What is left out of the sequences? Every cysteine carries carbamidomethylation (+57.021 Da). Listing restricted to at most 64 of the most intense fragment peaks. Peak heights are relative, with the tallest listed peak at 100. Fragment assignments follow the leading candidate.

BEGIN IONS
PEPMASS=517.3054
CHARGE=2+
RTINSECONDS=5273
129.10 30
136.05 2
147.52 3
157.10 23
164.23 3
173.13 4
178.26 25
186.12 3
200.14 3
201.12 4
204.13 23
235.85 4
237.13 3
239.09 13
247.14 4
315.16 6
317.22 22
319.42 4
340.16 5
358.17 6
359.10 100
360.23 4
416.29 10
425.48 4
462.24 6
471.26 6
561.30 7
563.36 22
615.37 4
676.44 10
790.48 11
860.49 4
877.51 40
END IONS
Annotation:
ion	m/z
y(2)	204.13
y(3)	317.22
y(4)	416.29
y(5)	563.36
y(6)	676.44
y(7)	790.48
y(8)	877.51
b(1)	157.10
b(3)	358.17
b(4)	471.26
y(2)-H2O	186.12
y(8)-NH3	860.49
b(3)-H2O	340.16
a(1)	129.10
int. FV	247.14
int. SNI	315.16
int. IFV	360.23
Potential peptides:
#1 (carb)-LSNIFVIGK | 0.85
Modifications: carbamylation on the N-terminus; Elemental formula: C48H80N12O13; Theoretical neutral mass: 1032.5968 Da; Matched intensity: 55%; Backbone bonds with an ion: 7 of 8; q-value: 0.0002; Neutral mass: 1032.596 Da

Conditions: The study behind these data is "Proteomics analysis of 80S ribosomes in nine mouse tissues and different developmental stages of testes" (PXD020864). The sample was sourced from Mus musculus. Digestion enzyme: trypsin. The measurements used Orbitrap Fusion Lumos as the mass spectrometer and HCD for fragmentation.